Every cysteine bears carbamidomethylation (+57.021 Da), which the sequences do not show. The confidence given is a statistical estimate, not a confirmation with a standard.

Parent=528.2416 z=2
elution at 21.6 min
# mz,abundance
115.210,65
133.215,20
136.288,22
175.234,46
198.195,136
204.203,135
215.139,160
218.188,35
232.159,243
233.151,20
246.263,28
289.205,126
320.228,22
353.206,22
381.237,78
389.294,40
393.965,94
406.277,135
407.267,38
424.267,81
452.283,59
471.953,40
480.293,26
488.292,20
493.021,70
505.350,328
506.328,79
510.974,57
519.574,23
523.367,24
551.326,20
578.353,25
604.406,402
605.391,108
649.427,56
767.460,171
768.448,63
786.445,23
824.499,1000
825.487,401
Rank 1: ACGYVVCAR (prob. 0.60)
Measured neutral mass: 1054.469 Da
What each peak is: none made

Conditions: Experimental condition: run type: standard. The fragments were produced by HCD. No biological sample was used; the peptides were synthesised.